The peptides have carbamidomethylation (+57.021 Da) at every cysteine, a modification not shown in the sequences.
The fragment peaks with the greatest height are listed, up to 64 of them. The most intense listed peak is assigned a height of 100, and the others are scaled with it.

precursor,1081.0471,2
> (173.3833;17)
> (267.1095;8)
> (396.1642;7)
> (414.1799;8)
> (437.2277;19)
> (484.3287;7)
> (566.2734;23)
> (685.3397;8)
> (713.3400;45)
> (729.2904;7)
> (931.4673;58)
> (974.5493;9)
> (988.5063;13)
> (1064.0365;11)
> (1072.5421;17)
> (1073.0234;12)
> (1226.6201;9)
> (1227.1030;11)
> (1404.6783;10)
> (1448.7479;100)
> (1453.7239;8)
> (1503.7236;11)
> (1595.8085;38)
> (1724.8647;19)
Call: WLHEFPFTEFQQSPVLR [90%]
Mods: none
Chemical formula: C104H145N25O26
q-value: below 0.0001
Precursor neutral mass: 2160.080 Da
Order not fixed by the main ion series: W1-L2, P6-E9, F10-S13, P14-R17
Identified fragments: 267.1095 internal HE, 396.1642 internal HEF-H2O, 414.1799 internal HEF, 437.2277 b3, 484.3287 y4, 566.2734 b4, 713.3400 b5, 931.4673 y15^2+, 974.5493 y8, 1072.5421 p-NH3^2+, 1448.7479 y12, 1595.8085 y13, 1724.8647 y14

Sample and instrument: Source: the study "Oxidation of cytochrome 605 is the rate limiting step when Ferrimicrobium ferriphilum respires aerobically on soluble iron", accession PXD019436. Origin (species): Ferrimicrobium acidiphilum DSM 19497. Recorded for this sample: strain: DSM 19497; material: cells. Enzyme: trypsin. The measurements used Orbitrap Fusion as the mass spectrometer and HCD for fragmentation.